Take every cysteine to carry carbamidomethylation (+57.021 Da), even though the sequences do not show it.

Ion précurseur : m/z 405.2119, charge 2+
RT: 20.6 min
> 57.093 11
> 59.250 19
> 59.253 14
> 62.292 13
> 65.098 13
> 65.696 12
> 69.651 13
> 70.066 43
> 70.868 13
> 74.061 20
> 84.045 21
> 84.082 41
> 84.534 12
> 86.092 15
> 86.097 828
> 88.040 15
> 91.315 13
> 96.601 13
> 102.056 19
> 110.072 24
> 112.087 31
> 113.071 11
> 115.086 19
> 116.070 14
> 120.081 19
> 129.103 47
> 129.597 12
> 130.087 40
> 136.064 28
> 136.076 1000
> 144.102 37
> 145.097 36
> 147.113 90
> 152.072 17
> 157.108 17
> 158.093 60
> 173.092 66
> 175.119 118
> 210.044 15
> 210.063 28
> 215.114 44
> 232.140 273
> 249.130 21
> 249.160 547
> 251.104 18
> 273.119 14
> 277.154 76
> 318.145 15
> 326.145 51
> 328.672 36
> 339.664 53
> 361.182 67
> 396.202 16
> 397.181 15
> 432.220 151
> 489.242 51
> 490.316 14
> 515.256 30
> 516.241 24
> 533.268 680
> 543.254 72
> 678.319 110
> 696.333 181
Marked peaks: 175.119 (y1 +R), 232.140 (y2 +G), 361.182 (y3 +E), 432.220 (y4 +A), 533.268 (y5 +T), 696.333 (y6 +Y), 277.154 (b2 +LY), 157.108 (y1-H2O), 158.093 (y1-NH3), 215.114 (y2-NH3), 515.256 (y5-H2O), 516.241 (y5-NH3), 678.319 (y6-H2O), 339.664 (y6-H2O²⁺), 249.160 (a2), 396.202 (prec-H2O²⁺), 145.097 (internal TA-CO), 173.092 (internal TA), 74.061 (Imm-T), 84.045 (Imm-E-H2O), 86.097 (Imm-L/I), 102.056 (Imm-E), 112.087 (Imm-R-NH3), 136.076 (Imm-Y)
Suggested sequence: LYTAEGR
Confidence in the match: 99%
Molecular formula: C35H56N10O12
Theoretical neutral mass: 808.4079 Da
Precursor error: +1.6 ppm
Explained intensity: 82%
Cleavages seen: 6 of 6
Taxon: Caenorhabditis elegans
Precursor neutral mass: 808.409 Da
Residues the ladder does not order: none

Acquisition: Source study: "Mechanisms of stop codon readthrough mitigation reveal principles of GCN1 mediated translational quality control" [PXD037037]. Organisms in this study: Caenorhabditis elegans and Homo sapiens. The protein sample was treated with trypsin for digestion. For these measurements the instrument was Q Exactive HF and fragmentation was done by HCD.